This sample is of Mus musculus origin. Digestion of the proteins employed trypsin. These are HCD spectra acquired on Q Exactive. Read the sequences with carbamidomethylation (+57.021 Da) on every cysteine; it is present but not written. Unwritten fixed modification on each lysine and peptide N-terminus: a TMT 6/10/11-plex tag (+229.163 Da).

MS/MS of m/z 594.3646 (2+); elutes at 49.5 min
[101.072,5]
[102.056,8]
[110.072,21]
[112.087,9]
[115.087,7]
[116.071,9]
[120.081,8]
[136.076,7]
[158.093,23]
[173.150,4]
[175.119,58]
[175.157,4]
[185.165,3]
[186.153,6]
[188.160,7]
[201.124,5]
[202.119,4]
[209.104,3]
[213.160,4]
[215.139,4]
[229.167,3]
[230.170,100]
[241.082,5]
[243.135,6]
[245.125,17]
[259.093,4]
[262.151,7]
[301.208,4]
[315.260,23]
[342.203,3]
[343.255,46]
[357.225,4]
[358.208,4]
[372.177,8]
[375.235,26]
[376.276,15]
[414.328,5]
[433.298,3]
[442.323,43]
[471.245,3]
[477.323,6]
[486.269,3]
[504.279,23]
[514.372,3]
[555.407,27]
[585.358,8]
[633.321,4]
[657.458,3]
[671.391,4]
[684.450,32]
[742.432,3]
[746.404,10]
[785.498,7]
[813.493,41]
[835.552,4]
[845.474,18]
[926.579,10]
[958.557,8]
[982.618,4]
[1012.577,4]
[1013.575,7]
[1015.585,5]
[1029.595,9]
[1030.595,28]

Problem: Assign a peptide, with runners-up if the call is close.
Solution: LVLEELSR - confident

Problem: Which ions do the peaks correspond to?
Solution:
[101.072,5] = ?
[102.056,8] = Imm-E
[110.072,21] = ?
[112.087,9] = Imm-R-NH3
[115.087,7] = ?
[116.071,9] = ?
[120.081,8] = ?
[136.076,7] = ?
[158.093,23] = y1-NH3
[173.150,4] = ?
[175.119,58] = y1
[175.157,4] = ?
[185.165,3] = int(VL-CO)
[186.153,6] = ?
[188.160,7] = ?
[201.124,5] = int(LS)
[202.119,4] = ?
[209.104,3] = ?
[213.160,4] = int(VL)
[215.139,4] = int(LE-CO)
[229.167,3] = ?
[230.170,100] = cleaved tag
[241.082,5] = int(EE-H2O)
[243.135,6] = int(LE)
[245.125,17] = y2-NH3
[259.093,4] = int(EE)
[262.151,7] = y2
[301.208,4] = ?
[315.260,23] = a1
[342.203,3] = int(VLE)
[343.255,46] = b1
[357.225,4] = y3-H2O
[358.208,4] = y3-NH3
[372.177,8] = int(LEE)
[375.235,26] = y3
[376.276,15] = ?
[414.328,5] = a2
[433.298,3] = ?
[442.323,43] = b2
[471.245,3] = int(VLEE)
[477.323,6] = ?
[486.269,3] = y4-H2O
[504.279,23] = y4
[514.372,3] = ?
[555.407,27] = b3
[585.358,8] = prec-H2O 2+
[633.321,4] = y5
[657.458,3] = ?
[671.391,4] = ?
[684.450,32] = b4
[742.432,3] = ?
[746.404,10] = y6
[785.498,7] = a5
[813.493,41] = b5
[835.552,4] = ?
[845.474,18] = y7
[926.579,10] = b6
[958.557,8] = ?
[982.618,4] = ?
[1012.577,4] = ?
[1013.575,7] = ?
[1015.585,5] = ?
[1029.595,9] = ?
[1030.595,28] = ?

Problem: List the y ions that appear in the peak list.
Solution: y1, y2, y3, y4, y5, y6 and y7.

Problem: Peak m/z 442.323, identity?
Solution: The peak at m/z 442.323 is b2: the first 2 residues (LV), charge 1+.